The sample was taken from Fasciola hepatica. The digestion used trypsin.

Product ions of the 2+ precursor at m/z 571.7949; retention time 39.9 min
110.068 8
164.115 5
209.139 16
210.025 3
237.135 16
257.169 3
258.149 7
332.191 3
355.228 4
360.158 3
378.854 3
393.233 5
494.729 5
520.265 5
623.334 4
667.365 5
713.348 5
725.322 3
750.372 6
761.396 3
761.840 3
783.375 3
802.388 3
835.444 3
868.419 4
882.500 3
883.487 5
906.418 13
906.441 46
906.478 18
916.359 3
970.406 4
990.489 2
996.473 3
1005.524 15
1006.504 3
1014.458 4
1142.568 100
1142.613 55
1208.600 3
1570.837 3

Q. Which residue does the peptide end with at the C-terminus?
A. K, lysine.

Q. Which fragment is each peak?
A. 332.191 = y3 +GQK, 520.265 = y5 +GM, 750.372 = y7 +MV, 906.441 = y9 +GV, 1005.524 = y10 +V, 237.135 = b2 +HV, 623.334 = b6, 868.419 = b9 +GMG, 996.473 = b10 +Q, 258.149 = y2-17, 209.139 = a2

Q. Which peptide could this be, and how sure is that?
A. HVGVMVGMGQK
Reliability: near certain

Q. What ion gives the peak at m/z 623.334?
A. The annotation at m/z 623.334 is b6, which stands for the first 6 residues (HVGVMV), charge 1+.